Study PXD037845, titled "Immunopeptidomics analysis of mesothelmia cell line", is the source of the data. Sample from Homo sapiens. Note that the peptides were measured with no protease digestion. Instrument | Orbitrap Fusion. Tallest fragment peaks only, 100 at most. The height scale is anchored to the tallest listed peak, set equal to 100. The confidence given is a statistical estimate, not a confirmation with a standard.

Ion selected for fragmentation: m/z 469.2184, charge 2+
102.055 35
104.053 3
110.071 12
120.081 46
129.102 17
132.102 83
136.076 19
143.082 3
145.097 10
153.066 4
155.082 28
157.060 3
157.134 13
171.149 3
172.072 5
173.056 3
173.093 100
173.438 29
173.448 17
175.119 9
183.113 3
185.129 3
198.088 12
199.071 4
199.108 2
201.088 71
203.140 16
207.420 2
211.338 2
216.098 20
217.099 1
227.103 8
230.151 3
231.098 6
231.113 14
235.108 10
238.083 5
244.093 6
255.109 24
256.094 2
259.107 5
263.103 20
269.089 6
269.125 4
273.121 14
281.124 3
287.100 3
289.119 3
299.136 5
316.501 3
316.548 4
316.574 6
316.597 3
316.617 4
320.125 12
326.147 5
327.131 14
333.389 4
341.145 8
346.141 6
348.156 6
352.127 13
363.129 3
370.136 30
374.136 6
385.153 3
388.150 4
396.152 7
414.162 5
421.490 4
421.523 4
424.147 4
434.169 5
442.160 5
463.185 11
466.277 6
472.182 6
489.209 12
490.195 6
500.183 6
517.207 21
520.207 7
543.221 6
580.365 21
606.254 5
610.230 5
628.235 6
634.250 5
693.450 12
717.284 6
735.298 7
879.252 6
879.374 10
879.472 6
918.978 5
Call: AEFDGNTAI (confidence 0.99)
Modifications: none
Chemical formula: C40H60N10O16
Monoisotopic mass: 936.4189 Da
Error: +3.6 ppm
Matched intensity: 44%
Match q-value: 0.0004
Taxon: Homo sapiens
Measured neutral mass: 936.422 Da
Stretches of unproven order: A1-E2
Marked peaks:
  102.055 imm(E)
  120.081 imm(F)
  132.102 y1
  173.093 a2
  185.129 y2-18
  201.088 b2
  203.140 y2
  255.109 internal-GNT-18
  273.121 internal-GNT
  287.100 internal-DGN
  320.125 internal-FDG
  348.156 b3
  388.150 internal-DGNT
  434.169 internal-FDGN
  463.185 b4
  520.207 b5
  606.254 a6
  634.250 b6
  717.284 b7-18
  735.298 b7